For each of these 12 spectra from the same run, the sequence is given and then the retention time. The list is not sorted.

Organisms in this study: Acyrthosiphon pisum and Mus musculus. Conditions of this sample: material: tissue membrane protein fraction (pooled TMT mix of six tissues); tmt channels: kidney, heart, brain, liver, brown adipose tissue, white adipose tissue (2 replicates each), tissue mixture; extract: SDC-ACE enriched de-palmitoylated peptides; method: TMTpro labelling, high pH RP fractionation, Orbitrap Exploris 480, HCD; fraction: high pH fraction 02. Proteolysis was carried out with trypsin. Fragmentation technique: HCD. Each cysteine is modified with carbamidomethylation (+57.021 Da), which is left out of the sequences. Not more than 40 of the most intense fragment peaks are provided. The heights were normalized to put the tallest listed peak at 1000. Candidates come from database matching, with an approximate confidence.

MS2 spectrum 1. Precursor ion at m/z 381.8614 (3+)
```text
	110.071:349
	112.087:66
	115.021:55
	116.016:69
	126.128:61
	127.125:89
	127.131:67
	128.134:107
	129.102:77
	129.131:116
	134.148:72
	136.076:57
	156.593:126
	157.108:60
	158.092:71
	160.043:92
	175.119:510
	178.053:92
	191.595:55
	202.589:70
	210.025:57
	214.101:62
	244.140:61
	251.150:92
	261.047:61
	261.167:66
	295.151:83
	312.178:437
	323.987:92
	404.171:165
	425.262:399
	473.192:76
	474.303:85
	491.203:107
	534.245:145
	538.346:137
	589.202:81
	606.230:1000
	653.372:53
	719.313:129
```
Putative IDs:
1. RSCSDLLHR, probability 99%
Labelled peaks:
```text
	110.071:349 <immonium H>
	112.087:66 <immonium R-NH3>
	115.021:55 <unknown>
	116.016:69 <unknown>
	126.128:61 <unknown>
	127.125:89 <unknown>
	127.131:67 <unknown>
	128.134:107 <unknown>
	129.102:77 <unknown>
	129.131:116 <unknown>
	134.148:72 <unknown>
	136.076:57 <unknown>
	156.593:126 <y2++>
	157.108:60 <y1-H2O>
	158.092:71 <y1-NH3>
	160.043:92 <unknown>
	175.119:510 <y1>
	178.053:92 <unknown>
	191.595:55 <unknown>
	202.589:70 <b3++>
	210.025:57 <unknown>
	214.101:62 <unknown>
	244.140:61 <b2>
	251.150:92 <int(LH)>
	261.047:61 <unknown>
	261.167:66 <y4-NH3++>
	295.151:83 <y2-NH3>
	312.178:437 <y2>
	323.987:92 <unknown>
	404.171:165 <b3>
	425.262:399 <y3>
	473.192:76 <b4-H2O>
	474.303:85 <unknown>
	491.203:107 <b4>
	534.245:145 <unknown>
	538.346:137 <y4>
	589.202:81 <b5-NH3>
	606.230:1000 <b5>
	653.372:53 <y5>
	719.313:129 <b6>
```
tR = 26.1 min

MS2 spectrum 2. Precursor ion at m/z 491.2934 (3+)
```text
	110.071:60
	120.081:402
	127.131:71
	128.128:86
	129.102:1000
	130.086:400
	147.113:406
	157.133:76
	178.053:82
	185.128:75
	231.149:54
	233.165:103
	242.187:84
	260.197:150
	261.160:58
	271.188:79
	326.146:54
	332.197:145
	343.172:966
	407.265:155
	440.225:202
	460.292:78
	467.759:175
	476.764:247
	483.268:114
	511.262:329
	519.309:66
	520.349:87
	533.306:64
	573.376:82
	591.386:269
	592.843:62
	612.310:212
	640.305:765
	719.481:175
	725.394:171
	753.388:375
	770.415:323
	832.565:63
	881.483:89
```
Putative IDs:
1. RADPAELKAIFLK, probability 99%
Labelled peaks:
```text
	110.071:60 <unknown>
	120.081:402 <immonium F>
	127.131:71 <unknown>
	128.128:86 <unknown>
	129.102:1000 <y1-H2O>
	130.086:400 <y1-NH3>
	147.113:406 <y1>
	157.133:76 <int(AI-CO)>
	178.053:82 <unknown>
	185.128:75 <int(AI)>
	231.149:54 <unknown>
	233.165:103 <int(IF-CO)>
	242.187:84 <y2-H2O>
	260.197:150 <y2>
	261.160:58 <int(IF)>
	271.188:79 <unknown>
	326.146:54 <b3-NH3>
	332.197:145 <int(AIF)>
	343.172:966 <b3>
	407.265:155 <y3>
	440.225:202 <b4>
	460.292:78 <int(KAIF)>
	467.759:175 <b9-H2O++>
	476.764:247 <b9++>
	483.268:114 <a5>
	511.262:329 <b5>
	519.309:66 <unknown>
	520.349:87 <y4>
	533.306:64 <b10++>
	573.376:82 <unknown>
	591.386:269 <y5>
	592.843:62 <unknown>
	612.310:212 <a6>
	640.305:765 <b6>
	719.481:175 <y6>
	725.394:171 <a7>
	753.388:375 <b7>
	770.415:323 <unknown>
	832.565:63 <y7>
	881.483:89 <b8>
```
tR = 66.7 min

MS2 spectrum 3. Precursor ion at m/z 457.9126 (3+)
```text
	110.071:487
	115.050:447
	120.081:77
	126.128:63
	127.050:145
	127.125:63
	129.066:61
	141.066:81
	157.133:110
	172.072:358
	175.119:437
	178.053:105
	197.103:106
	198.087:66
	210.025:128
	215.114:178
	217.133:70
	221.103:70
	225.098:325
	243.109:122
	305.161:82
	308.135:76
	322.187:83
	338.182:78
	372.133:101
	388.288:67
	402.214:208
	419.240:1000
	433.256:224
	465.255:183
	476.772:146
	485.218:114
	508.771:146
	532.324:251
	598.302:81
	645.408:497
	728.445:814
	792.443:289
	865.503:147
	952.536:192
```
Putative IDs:
1. GGGAISHM(ox)LLPFR, probability 99%
Labelled peaks:
```text
	110.071:487 <immonium H>
	115.050:447 <b2>
	120.081:77 <immonium F>
	126.128:63 <unknown>
	127.050:145 <unknown>
	127.125:63 <unknown>
	129.066:61 <int(GA)>
	141.066:81 <unknown>
	157.133:110 <unknown>
	172.072:358 <b3>
	175.119:437 <y1>
	178.053:105 <unknown>
	197.103:106 <unknown>
	198.087:66 <unknown>
	210.025:128 <unknown>
	215.114:178 <a4>
	217.133:70 <unknown>
	221.103:70 <unknown>
	225.098:325 <b4-H2O>
	243.109:122 <b4>
	305.161:82 <y2-NH3>
	308.135:76 <unknown>
	322.187:83 <y2>
	338.182:78 <b5-H2O>
	372.133:101 <int(SHM(ox))>
	388.288:67 <unknown>
	402.214:208 <y3-NH3>
	419.240:1000 <y3>
	433.256:224 <y7-CH4SO++>
	465.255:183 <y7++>
	476.772:146 <y8-CH4SO++>
	485.218:114 <int(ISHM(ox))>
	508.771:146 <y8++>
	532.324:251 <y4>
	598.302:81 <unknown>
	645.408:497 <y5>
	728.445:814 <y6-CH4SO>
	792.443:289 <y6>
	865.503:147 <y7-CH4SO>
	952.536:192 <y8-CH4SO>
```
tR = 62.8 min

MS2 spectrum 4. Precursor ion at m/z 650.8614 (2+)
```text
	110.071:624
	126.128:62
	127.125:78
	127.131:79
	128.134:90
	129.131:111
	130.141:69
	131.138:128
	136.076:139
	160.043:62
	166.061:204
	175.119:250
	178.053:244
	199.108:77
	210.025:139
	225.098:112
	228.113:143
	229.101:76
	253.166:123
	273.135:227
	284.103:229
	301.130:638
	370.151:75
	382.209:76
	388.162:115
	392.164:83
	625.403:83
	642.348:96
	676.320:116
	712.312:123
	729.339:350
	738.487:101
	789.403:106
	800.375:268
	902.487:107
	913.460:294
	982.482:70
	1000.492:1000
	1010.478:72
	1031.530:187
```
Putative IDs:
1. LRELLLCNNR, probability 99%
Labelled peaks:
```text
	110.071:624 <unknown>
	126.128:62 <unknown>
	127.125:78 <unknown>
	127.131:79 <unknown>
	128.134:90 <unknown>
	129.131:111 <unknown>
	130.141:69 <unknown>
	131.138:128 <unknown>
	136.076:139 <unknown>
	160.043:62 <unknown>
	166.061:204 <unknown>
	175.119:250 <y1>
	178.053:244 <unknown>
	199.108:77 <unknown>
	210.025:139 <unknown>
	225.098:112 <unknown>
	228.113:143 <unknown>
	229.101:76 <unknown>
	253.166:123 <b2-NH3>
	273.135:227 <unknown>
	284.103:229 <unknown>
	301.130:638 <unknown>
	370.151:75 <unknown>
	382.209:76 <b3-NH3>
	388.162:115 <unknown>
	392.164:83 <unknown>
	625.403:83 <b5>
	642.348:96 <precursor-NH3++>
	676.320:116 <y5>
	712.312:123 <unknown>
	729.339:350 <unknown>
	738.487:101 <b6>
	789.403:106 <y6>
	800.375:268 <unknown>
	902.487:107 <y7>
	913.460:294 <unknown>
	982.482:70 <unknown>
	1000.492:1000 <unknown>
	1010.478:72 <unknown>
	1031.530:187 <y8>
```
Probable second peptide in the scan: YHSLAPMYYR, charge 2, m/z 650.81; its peaks: b2 301.130, b3 388.162, y5 729.339, b7 800.375, y7 913.460, y8 1000.492
tR = 49.3 min

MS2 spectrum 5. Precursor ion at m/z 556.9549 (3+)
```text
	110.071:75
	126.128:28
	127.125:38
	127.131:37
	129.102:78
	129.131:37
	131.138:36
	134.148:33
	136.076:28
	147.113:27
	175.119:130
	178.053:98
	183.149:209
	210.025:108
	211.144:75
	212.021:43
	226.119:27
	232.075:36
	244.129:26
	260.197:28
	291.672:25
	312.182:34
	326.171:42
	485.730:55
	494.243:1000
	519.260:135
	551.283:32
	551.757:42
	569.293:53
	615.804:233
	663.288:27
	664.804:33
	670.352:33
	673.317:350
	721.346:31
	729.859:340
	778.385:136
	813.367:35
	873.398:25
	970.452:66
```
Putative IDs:
1. LPLDKDPARECAQR, probability 99%
Labelled peaks:
```text
	110.071:75 <unknown>
	126.128:28 <unknown>
	127.125:38 <unknown>
	127.131:37 <unknown>
	129.102:78 <unknown>
	129.131:37 <unknown>
	131.138:36 <unknown>
	134.148:33 <unknown>
	136.076:28 <unknown>
	147.113:27 <unknown>
	175.119:130 <y1>
	178.053:98 <unknown>
	183.149:209 <a2>
	210.025:108 <unknown>
	211.144:75 <b2>
	212.021:43 <unknown>
	226.119:27 <unknown>
	232.075:36 <int(CA)>
	244.129:26 <int(DK)>
	260.197:28 <unknown>
	291.672:25 <unknown>
	312.182:34 <unknown>
	326.171:42 <int(PLD)>
	485.730:55 <y8-NH3++>
	494.243:1000 <y8++>
	519.260:135 <y13+++>
	551.283:32 <precursor-NH3+++>
	551.757:42 <y9++>
	569.293:53 <int(PLDKD)>
	615.804:233 <y10++>
	663.288:27 <y5>
	664.804:33 <y11-NH3++>
	670.352:33 <unknown>
	673.317:350 <y11++>
	721.346:31 <y12-NH3++>
	729.859:340 <y12++>
	778.385:136 <y13++>
	813.367:35 <unknown>
	873.398:25 <y7-NH3>
	970.452:66 <y8-NH3>
```
tR = 33.8 min

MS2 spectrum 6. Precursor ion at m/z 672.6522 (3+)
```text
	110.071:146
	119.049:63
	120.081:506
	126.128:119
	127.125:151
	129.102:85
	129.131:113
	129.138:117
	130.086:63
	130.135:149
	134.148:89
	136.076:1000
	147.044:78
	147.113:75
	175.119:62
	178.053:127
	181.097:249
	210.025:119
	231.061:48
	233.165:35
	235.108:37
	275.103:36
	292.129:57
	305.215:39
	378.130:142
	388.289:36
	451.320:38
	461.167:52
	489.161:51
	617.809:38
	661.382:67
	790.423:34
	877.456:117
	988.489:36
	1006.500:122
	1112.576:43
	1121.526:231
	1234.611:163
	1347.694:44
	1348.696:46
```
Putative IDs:
1. YQDDFLLDESECRVVK, probability 99%
Labelled peaks:
```text
	110.071:146 <unknown>
	119.049:63 <unknown>
	120.081:506 <immonium F>
	126.128:119 <unknown>
	127.125:151 <unknown>
	129.102:85 <y1-H2O>
	129.131:113 <unknown>
	129.138:117 <unknown>
	130.086:63 <y1-NH3>
	130.135:149 <unknown>
	134.148:89 <unknown>
	136.076:1000 <immonium Y>
	147.044:78 <unknown>
	147.113:75 <y1>
	175.119:62 <unknown>
	178.053:127 <unknown>
	181.097:249 <unknown>
	210.025:119 <unknown>
	231.061:48 <int(DD)>
	233.165:35 <unknown>
	235.108:37 <unknown>
	275.103:36 <b2-NH3>
	292.129:57 <b2>
	305.215:39 <unknown>
	378.130:142 <int(DDF)>
	388.289:36 <unknown>
	451.320:38 <unknown>
	461.167:52 <unknown>
	489.161:51 <unknown>
	617.809:38 <y10++>
	661.382:67 <y5>
	790.423:34 <y6>
	877.456:117 <y7>
	988.489:36 <y8-H2O>
	1006.500:122 <y8>
	1112.576:43 <unknown>
	1121.526:231 <y9>
	1234.611:163 <y10>
	1347.694:44 <y11>
	1348.696:46 <y11 13C>
```
tR = 65.8 min

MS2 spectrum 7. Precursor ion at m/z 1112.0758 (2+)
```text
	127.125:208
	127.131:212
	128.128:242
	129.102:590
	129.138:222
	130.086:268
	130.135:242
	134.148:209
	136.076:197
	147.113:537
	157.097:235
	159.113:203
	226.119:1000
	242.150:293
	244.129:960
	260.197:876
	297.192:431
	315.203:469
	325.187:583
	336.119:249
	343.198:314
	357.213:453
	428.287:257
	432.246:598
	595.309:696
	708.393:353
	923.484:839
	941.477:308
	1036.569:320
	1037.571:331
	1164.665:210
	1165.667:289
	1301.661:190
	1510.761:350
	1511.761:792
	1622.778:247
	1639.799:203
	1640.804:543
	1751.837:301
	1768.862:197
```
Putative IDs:
1. VGSVLQEGCEKISQLYGDLK, probability 99%
Labelled peaks:
```text
	127.125:208 <unknown>
	127.131:212 <unknown>
	128.128:242 <unknown>
	129.102:590 <a2>
	129.138:222 <unknown>
	130.086:268 <y1-NH3>
	130.135:242 <unknown>
	134.148:209 <unknown>
	136.076:197 <immonium Y>
	147.113:537 <y1>
	157.097:235 <b2>
	159.113:203 <unknown>
	226.119:1000 <b3-H2O>
	242.150:293 <int(LQ)>
	244.129:960 <b3>
	260.197:876 <y2>
	297.192:431 <unknown>
	315.203:469 <a4>
	325.187:583 <b4-H2O>
	336.119:249 <int(YGD)>
	343.198:314 <b4>
	357.213:453 <y3-H2O>
	428.287:257 <unknown>
	432.246:598 <y4>
	595.309:696 <y5>
	708.393:353 <y6>
	923.484:839 <y8>
	941.477:308 <unknown>
	1036.569:320 <y9>
	1037.571:331 <y9 13C>
	1164.665:210 <y10>
	1165.667:289 <y10 13C>
	1301.661:190 <unknown>
	1510.761:350 <y13>
	1511.761:792 <unknown>
	1622.778:247 <y14-NH3>
	1639.799:203 <y14>
	1640.804:543 <unknown>
	1751.837:301 <unknown>
	1768.862:197 <unknown>
```
tR = 81.7 min

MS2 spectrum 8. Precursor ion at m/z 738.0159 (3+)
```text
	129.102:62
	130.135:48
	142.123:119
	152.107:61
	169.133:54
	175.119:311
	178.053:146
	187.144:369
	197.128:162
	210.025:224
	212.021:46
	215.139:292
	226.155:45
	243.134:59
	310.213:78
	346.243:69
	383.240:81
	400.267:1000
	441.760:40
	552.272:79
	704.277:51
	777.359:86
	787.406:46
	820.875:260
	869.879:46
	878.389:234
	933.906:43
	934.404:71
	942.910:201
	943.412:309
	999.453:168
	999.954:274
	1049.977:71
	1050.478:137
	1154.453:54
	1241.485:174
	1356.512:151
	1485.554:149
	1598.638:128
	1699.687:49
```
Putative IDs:
1. LTLEDSGTYECRASNDPKR, probability 99%
Labelled peaks:
```text
	129.102:62 <unknown>
	130.135:48 <unknown>
	142.123:119 <unknown>
	152.107:61 <unknown>
	169.133:54 <unknown>
	175.119:311 <y1>
	178.053:146 <unknown>
	187.144:369 <a2>
	197.128:162 <b2-H2O>
	210.025:224 <unknown>
	212.021:46 <unknown>
	215.139:292 <b2>
	226.155:45 <int(PK)>
	243.134:59 <int(LE)>
	310.213:78 <b3-H2O>
	346.243:69 <unknown>
	383.240:81 <y3-NH3>
	400.267:1000 <y3>
	441.760:40 <unknown>
	552.272:79 <y9++>
	704.277:51 <unknown>
	777.359:86 <y13++>
	787.406:46 <y7>
	820.875:260 <y14++>
	869.879:46 <y15-NH3++>
	878.389:234 <y15++>
	933.906:43 <y16-H2O++>
	934.404:71 <y16-NH3++>
	942.910:201 <y16++>
	943.412:309 <y16++ 13C>
	999.453:168 <y17++>
	999.954:274 <y17++ 13C>
	1049.977:71 <y18++>
	1050.478:137 <y18++ 13C>
	1154.453:54 <unknown>
	1241.485:174 <unknown>
	1356.512:151 <unknown>
	1485.554:149 <unknown>
	1598.638:128 <unknown>
	1699.687:49 <unknown>
```
tR = 40.5 min

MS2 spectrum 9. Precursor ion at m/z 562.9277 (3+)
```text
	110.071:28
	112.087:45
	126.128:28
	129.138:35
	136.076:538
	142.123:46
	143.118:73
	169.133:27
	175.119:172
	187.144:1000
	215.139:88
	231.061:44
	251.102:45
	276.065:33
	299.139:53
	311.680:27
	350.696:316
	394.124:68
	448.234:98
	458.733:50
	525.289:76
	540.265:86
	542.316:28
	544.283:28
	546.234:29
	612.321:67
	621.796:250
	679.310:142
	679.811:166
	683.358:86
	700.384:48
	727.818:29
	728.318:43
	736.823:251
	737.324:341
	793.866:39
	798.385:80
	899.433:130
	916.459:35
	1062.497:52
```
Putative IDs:
1. TLDDYYTDASPNRR, probability 99%
Labelled peaks:
```text
	110.071:28 <unknown>
	112.087:45 <immonium R-NH3>
	126.128:28 <unknown>
	129.138:35 <unknown>
	136.076:538 <immonium Y>
	142.123:46 <unknown>
	143.118:73 <unknown>
	169.133:27 <unknown>
	175.119:172 <y1>
	187.144:1000 <a2>
	215.139:88 <b2>
	231.061:44 <int(DD)>
	251.102:45 <unknown>
	276.065:33 <unknown>
	299.139:53 <unknown>
	311.680:27 <unknown>
	350.696:316 <y6++>
	394.124:68 <int(DDY)>
	448.234:98 <unknown>
	458.733:50 <y8++>
	525.289:76 <y4-NH3>
	540.265:86 <y9++>
	542.316:28 <y4>
	544.283:28 <unknown>
	546.234:29 <unknown>
	612.321:67 <y5-NH3>
	621.796:250 <y10++>
	679.310:142 <y11++>
	679.811:166 <y11++ 13C>
	683.358:86 <y6-NH3>
	700.384:48 <y6>
	727.818:29 <y12-H2O++>
	728.318:43 <y12-H2O++ 13C>
	736.823:251 <y12++>
	737.324:341 <y12++ 13C>
	793.866:39 <unknown>
	798.385:80 <y7-NH3>
	899.433:130 <y8-NH3>
	916.459:35 <y8>
	1062.497:52 <y9-NH3>
```
tR = 43.1 min

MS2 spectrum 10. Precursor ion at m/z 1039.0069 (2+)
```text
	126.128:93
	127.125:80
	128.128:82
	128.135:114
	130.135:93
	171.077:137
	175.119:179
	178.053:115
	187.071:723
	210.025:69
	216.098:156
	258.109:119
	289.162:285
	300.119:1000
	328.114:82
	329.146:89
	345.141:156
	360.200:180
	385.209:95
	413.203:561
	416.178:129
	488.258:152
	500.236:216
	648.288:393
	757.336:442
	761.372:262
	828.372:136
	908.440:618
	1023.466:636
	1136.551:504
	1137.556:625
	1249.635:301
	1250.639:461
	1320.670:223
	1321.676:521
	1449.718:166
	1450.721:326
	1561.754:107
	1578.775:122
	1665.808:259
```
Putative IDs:
1. (ac)-AGELSQEALLDFLCQAGGR, probability 99%
Labelled peaks:
```text
	126.128:93 <unknown>
	127.125:80 <unknown>
	128.128:82 <unknown>
	128.135:114 <unknown>
	130.135:93 <unknown>
	171.077:137 <b2>
	175.119:179 <y1>
	178.053:115 <unknown>
	187.071:723 <int(GE)>
	210.025:69 <unknown>
	216.098:156 <int(SQ)>
	258.109:119 <int(QE)>
	289.162:285 <y3>
	300.119:1000 <b3>
	328.114:82 <unknown>
	329.146:89 <int(QEA)>
	345.141:156 <int(SQE)>
	360.200:180 <y4>
	385.209:95 <a4>
	413.203:561 <b4>
	416.178:129 <int(SQEA)>
	488.258:152 <y5>
	500.236:216 <b5>
	648.288:393 <y6>
	757.336:442 <b7>
	761.372:262 <y7>
	828.372:136 <b8>
	908.440:618 <y8>
	1023.466:636 <y9>
	1136.551:504 <y10>
	1137.556:625 <y10 13C>
	1249.635:301 <y11>
	1250.639:461 <y11 13C>
	1320.670:223 <y12>
	1321.676:521 <unknown>
	1449.718:166 <y13>
	1450.721:326 <unknown>
	1561.754:107 <unknown>
	1578.775:122 <unknown>
	1665.808:259 <unknown>
```
tR = 95.9 min

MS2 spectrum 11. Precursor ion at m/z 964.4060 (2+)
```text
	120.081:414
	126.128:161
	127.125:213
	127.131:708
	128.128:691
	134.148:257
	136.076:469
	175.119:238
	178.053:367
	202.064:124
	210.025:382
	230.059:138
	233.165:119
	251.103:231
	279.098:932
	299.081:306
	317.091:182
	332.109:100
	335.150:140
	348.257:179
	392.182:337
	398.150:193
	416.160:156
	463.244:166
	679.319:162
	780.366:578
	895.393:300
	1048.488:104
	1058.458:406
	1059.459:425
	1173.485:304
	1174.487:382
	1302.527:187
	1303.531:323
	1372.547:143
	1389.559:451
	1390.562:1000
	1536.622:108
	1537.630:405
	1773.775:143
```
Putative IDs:
1. YDLFSEDYDTSEKCR, probability 99%
Labelled peaks:
```text
	120.081:414 <immonium F>
	126.128:161 <unknown>
	127.125:213 <unknown>
	127.131:708 <unknown>
	128.128:691 <unknown>
	134.148:257 <unknown>
	136.076:469 <immonium Y>
	175.119:238 <y1>
	178.053:367 <unknown>
	202.064:124 <unknown>
	210.025:382 <unknown>
	230.059:138 <unknown>
	233.165:119 <unknown>
	251.103:231 <a2>
	279.098:932 <b2>
	299.081:306 <unknown>
	317.091:182 <unknown>
	332.109:100 <int(SED)>
	335.150:140 <y2>
	348.257:179 <unknown>
	392.182:337 <b3>
	398.150:193 <unknown>
	416.160:156 <unknown>
	463.244:166 <y3>
	679.319:162 <y5>
	780.366:578 <y6>
	895.393:300 <y7>
	1048.488:104 <unknown>
	1058.458:406 <y8>
	1059.459:425 <y8 13C>
	1173.485:304 <y9>
	1174.487:382 <y9 13C>
	1302.527:187 <y10>
	1303.531:323 <unknown>
	1372.547:143 <unknown>
	1389.559:451 <y11>
	1390.562:1000 <unknown>
	1536.622:108 <y12>
	1537.630:405 <unknown>
	1773.775:143 <unknown>
```
tR = 57.8 min

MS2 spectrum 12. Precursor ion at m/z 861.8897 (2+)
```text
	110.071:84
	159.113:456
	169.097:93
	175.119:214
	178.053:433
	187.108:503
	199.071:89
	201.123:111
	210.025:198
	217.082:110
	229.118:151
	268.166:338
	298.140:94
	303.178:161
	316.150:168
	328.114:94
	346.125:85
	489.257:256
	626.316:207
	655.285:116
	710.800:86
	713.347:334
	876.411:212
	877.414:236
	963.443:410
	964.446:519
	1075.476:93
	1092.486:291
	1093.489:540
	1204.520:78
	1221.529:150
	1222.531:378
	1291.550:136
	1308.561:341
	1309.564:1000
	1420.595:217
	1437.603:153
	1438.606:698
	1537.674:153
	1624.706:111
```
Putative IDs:
1. VSVESEESYSHWQR, probability 99%
Labelled peaks:
```text
	110.071:84 <immonium H>
	159.113:456 <a2>
	169.097:93 <b2-H2O>
	175.119:214 <y1>
	178.053:433 <unknown>
	187.108:503 <b2>
	199.071:89 <int(ES-H2O)>
	201.123:111 <int(VE-CO)>
	210.025:198 <unknown>
	217.082:110 <int(ES)>
	229.118:151 <int(VE)>
	268.166:338 <b3-H2O>
	298.140:94 <int(SVE-H2O)>
	303.178:161 <y2>
	316.150:168 <int(SVE)>
	328.114:94 <int(ESE-H2O)>
	346.125:85 <int(ESE)>
	489.257:256 <y3>
	626.316:207 <y4>
	655.285:116 <unknown>
	710.800:86 <b12++>
	713.347:334 <y5>
	876.411:212 <y6>
	877.414:236 <y6 13C>
	963.443:410 <y7>
	964.446:519 <unknown>
	1075.476:93 <unknown>
	1092.486:291 <y8>
	1093.489:540 <unknown>
	1204.520:78 <unknown>
	1221.529:150 <y9>
	1222.531:378 <unknown>
	1291.550:136 <unknown>
	1308.561:341 <y10>
	1309.564:1000 <unknown>
	1420.595:217 <b12>
	1437.603:153 <y11>
	1438.606:698 <unknown>
	1537.674:153 <unknown>
	1624.706:111 <unknown>
```
tR = 45.7 min